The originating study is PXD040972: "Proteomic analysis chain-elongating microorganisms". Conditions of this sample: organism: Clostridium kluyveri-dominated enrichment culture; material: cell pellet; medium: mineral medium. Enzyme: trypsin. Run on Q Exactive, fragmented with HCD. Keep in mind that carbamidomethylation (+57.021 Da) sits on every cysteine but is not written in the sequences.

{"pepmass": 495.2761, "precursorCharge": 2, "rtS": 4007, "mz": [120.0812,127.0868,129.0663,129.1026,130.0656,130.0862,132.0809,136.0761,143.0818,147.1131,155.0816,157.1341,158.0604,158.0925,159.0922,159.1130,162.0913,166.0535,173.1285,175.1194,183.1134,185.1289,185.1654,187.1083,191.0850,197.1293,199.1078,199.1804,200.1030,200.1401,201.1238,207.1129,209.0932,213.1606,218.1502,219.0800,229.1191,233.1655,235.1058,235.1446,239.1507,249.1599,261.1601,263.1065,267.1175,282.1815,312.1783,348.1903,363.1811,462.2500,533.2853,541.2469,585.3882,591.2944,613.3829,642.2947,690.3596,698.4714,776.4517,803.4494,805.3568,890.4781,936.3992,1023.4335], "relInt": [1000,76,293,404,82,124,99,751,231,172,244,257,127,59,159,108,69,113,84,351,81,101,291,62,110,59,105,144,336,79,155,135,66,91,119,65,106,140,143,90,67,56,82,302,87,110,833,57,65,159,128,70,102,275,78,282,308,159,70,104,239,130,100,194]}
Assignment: VSIVEVMGR
Posterior probability: 99%
Other possibilities: none found
Modified residues: none; Molecular formula: C42H76N12O13S; Monoisotopic mass: 988.5376 Da; Precursor error: +0.1 ppm; Intensity explained: 15%; Backbone bonds with an ion: 7 of 8
Explained peaks:
158.0925,y1-NH3
159.1130,a2
175.1194,y1
187.1083,b2
282.1815,b3-H2O
363.1811,y3
462.2500,y4
591.2944,y5
690.3596,y6
803.4494,y7
890.4781,y8
Apparently also in the isolation window: GAALFSMYTNDHR, charge 3, m/z 494.90; its peaks: b2 129.0663, b3 200.1030, y2 312.1783, y4 541.2469, y5 642.2947, y6 805.3568, y7 936.3992, y8 1023.4335